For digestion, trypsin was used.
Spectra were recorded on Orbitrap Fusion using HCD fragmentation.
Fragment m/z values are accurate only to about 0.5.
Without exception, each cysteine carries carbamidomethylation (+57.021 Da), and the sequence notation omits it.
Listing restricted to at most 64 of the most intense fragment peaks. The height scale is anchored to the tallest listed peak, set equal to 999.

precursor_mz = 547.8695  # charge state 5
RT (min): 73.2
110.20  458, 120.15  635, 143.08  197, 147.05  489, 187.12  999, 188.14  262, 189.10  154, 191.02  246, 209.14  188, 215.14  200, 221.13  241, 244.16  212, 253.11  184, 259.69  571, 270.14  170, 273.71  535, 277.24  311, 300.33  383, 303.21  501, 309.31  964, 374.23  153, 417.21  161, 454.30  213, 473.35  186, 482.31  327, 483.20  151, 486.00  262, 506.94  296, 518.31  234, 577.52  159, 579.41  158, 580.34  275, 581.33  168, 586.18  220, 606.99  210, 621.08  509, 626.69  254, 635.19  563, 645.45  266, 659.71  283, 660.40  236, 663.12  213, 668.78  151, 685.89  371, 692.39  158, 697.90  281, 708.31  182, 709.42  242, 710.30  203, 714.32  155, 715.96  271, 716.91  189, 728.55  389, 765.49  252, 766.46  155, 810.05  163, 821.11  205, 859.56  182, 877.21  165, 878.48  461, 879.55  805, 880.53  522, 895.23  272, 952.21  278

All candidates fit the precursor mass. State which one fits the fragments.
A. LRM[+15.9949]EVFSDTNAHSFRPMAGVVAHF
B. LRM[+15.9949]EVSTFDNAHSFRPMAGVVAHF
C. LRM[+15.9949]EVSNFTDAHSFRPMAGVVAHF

Choose B, LRM[+15.9949]EVSTFDNAHSFRPMAGVVAHF.

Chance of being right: 99%
Ion assignments: 303.21 is y2 | 374.23 is y3 | 473.35 is y4 | 659.71 is y12++ | 728.55 is y13++ | 821.11 is y15++ | 878.48 is y16++ | 586.18 is y16+++ | 952.21 is y17++ | 635.19 is y17+++ | 697.90 is y19+++ | 270.14 is b2 | 417.21 is b3 | 209.14 is b3++ | 273.71 is b4++ | 645.45 is b5 | 709.42 is b12++ | 253.11 is b2-NH3 | 714.32 is b6-H2O | 110.20 is immonium H | 120.15 is immonium F